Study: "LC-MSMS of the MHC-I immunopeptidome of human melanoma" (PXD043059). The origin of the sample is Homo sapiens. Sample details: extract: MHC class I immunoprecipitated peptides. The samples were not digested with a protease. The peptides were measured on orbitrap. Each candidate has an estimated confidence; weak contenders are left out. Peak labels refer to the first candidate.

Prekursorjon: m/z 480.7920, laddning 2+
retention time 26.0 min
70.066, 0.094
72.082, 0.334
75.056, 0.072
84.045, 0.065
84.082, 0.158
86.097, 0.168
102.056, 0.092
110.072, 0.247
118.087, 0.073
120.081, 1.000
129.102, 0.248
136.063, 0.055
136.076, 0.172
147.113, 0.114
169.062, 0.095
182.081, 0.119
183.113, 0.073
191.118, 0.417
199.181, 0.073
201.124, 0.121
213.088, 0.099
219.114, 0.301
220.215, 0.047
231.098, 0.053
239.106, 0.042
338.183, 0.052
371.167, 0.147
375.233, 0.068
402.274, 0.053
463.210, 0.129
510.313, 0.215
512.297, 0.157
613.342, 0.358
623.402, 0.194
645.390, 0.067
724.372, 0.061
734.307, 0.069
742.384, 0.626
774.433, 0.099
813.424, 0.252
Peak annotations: 118.087 is y1 | 510.313 is y4 | 623.402 is y5 | 201.124 is b2 | 338.183 is b3 | 183.113 is b2-H2O | 72.082 is V immonium | 86.097 is L/I immonium | 110.072 is H immonium
Sequences that fit:
- VTHLHRVV: 95%
Chemical formula: C43H73N15O10 | Calculated monoisotopic mass: 959.5665 Da | Explained intensity: 21% | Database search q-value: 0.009 | From protein: Class E basic helix-loop-helix protein 40 (BHLHE40, O14503) | Protein's organism: Homo sapiens | Order taken from the database: V1-T2, H5-V7